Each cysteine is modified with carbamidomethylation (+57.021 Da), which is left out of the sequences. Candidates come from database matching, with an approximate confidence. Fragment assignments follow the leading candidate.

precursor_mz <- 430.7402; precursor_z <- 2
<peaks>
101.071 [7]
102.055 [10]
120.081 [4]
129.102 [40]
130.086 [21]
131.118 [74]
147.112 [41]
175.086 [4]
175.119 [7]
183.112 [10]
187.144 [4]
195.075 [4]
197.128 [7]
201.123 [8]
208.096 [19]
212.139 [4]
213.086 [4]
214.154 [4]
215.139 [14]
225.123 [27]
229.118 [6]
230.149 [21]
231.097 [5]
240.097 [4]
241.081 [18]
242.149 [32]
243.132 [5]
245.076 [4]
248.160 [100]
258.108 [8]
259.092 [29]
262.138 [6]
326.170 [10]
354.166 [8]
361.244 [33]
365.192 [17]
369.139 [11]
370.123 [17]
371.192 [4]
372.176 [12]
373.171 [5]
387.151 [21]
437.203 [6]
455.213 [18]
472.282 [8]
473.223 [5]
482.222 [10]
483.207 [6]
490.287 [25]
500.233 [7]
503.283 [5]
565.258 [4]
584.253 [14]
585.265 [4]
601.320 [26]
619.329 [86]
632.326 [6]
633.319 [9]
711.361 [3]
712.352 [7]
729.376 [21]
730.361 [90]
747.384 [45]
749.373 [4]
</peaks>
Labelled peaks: 147.112 (y1), 248.160 (y2), 361.244 (y3), 490.287 (y4), 619.329 (y5), 747.384 (y6), 242.149 (b2), 371.192 (b3), 500.233 (b4), 129.102 (y1-H2O), 130.086 (y1-NH3), 230.149 (y2-H2O), 601.320 (y5-H2O), 729.376 (y6-H2O), 730.361 (y6-NH3), 365.192 (y6-H2O²⁺), 225.123 (b2-NH3), 354.166 (b3-NH3), 482.222 (b4-H2O), 483.207 (b4-NH3), 214.154 (a2), 187.144 (int(IT-CO)), 197.128 (int(IT-H2O)), 215.139 (int(IT)), 231.097 (int(EE-CO)), 240.097 (int(QE-H2O)), 241.081 (int(EE-H2O)), 243.132 (int(EI)), 258.108 (int(QE)), 259.092 (int(EE)), 369.139 (int(QEE-H2O)), 372.176 (int(EEI)), 387.151 (int(QEE)), 473.223 (int(EEIT)), 101.071 (imm(Q)), 102.055 (imm(E))
Call: LQEEITK
P(correct): 95%
Modifications: none
Elemental formula: C37H65N9O14
Theoretical neutral mass: 859.4651 Da
Neutral mass: 859.466 Da
Order taken from the database: none

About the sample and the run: Sample source (organism): Homo sapiens. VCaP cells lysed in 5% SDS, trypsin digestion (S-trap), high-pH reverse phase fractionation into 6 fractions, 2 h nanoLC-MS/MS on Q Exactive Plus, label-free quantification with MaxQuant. Recorded for this sample: strain: VCaP; material: prostate cancer cell line. The digesting enzyme was trypsin. Which instrument and fragmentation? Q Exactive Plus and HCD.